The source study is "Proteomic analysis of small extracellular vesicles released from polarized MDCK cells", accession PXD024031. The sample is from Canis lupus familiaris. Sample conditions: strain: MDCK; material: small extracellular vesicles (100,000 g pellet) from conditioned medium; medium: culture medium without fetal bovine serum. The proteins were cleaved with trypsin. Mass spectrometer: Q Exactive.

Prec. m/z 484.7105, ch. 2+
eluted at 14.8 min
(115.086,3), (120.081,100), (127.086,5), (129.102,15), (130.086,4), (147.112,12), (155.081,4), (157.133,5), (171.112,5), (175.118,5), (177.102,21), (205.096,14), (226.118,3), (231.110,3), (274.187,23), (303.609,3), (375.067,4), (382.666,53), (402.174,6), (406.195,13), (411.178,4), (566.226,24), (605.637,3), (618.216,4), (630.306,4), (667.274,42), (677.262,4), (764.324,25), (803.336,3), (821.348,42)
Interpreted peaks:
120.081	Imm-F
127.086	int(GP-CO)
129.102	y1-H2O
130.086	y1-NH3
147.112	y1
155.081	int(GP)
177.102	a2
205.096	b2
382.666	y7++
402.174	y8-H2O++
406.195	y4
411.178	y8++
566.226	y5
618.216	int(PTC(cam)SGD)
667.274	y6
764.324	y7
803.336	y8-H2O
821.348	y8
Best hit: FGPTC(cam)SGDK
Chance of being right: 99%
Chemical formula: C40H61N11O15S; Theoretical neutral mass: 967.4069 Da; Precursor mass error: -0.5 ppm; Share of listed intensity explained: 86%; Bond coverage: 6 of 8; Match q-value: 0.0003; Residues whose order the peaks leave open: S6-D8